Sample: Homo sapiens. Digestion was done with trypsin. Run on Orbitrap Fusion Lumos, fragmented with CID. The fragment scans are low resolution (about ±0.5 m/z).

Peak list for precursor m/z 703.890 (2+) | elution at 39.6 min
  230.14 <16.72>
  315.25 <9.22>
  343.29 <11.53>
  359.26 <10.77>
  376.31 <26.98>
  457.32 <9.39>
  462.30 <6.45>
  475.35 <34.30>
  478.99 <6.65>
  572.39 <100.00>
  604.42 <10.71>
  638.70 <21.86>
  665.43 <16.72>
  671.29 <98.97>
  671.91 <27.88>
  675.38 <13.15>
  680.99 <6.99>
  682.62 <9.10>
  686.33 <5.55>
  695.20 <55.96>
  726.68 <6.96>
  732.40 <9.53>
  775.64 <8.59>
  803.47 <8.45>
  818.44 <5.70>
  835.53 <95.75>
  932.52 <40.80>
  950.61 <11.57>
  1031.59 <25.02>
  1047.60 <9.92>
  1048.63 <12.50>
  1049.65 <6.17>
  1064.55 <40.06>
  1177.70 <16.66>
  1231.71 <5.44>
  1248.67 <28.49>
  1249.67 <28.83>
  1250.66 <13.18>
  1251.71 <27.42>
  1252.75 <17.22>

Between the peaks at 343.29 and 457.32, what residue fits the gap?
That is a gap of 114.03, so it matches asparagine (N) (residue mass 114.04).

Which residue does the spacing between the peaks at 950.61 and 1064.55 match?
Delta = 113.94; match: asparagine (N) (residue mass 114.04).

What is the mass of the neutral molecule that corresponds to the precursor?
With 1.00728 as the proton mass, (m/z − 1.00728) × 2 = 1405.765 Da.

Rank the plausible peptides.
1. [TMT6plex]-INDC[Carbamidomethyl]AEVK[TMT6plex] (0.99)

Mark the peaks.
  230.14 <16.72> none
  315.25 <9.22> a1
  343.29 <11.53> b1
  359.26 <10.77> y1-NH3
  376.31 <26.98> y1
  457.32 <9.39> b2
  462.30 <6.45> none
  475.35 <34.30> y2
  478.99 <6.65> none
  572.39 <100.00> b3
  604.42 <10.71> y3
  638.70 <21.86> none
  665.43 <16.72> none
  671.29 <98.97> none
  671.91 <27.88> none
  675.38 <13.15> y4
  680.99 <6.99> none
  682.62 <9.10> none
  686.33 <5.55> none
  695.20 <55.96> p-H2O++
  726.68 <6.96> none
  732.40 <9.53> b4
  775.64 <8.59> none
  803.47 <8.45> b5
  818.44 <5.70> y5-NH3
  835.53 <95.75> y5
  932.52 <40.80> b6
  950.61 <11.57> y6
  1031.59 <25.02> b7
  1047.60 <9.92> y7-NH3
  1048.63 <12.50> none
  1049.65 <6.17> none
  1064.55 <40.06> y7
  1177.70 <16.66> none
  1231.71 <5.44> none
  1248.67 <28.49> none
  1249.67 <28.83> none
  1250.66 <13.18> none
  1251.71 <27.42> none
  1252.75 <17.22> none

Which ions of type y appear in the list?
y1, y2, y3, y4, y5, y6 and y7.

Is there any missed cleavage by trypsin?
It has none.

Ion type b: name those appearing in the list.
b1, b2, b3, b4, b5, b6 and b7.

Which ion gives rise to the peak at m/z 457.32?
The m/z 457.32 peak is b2, meaning the first 2 residues (IN), charge 1+.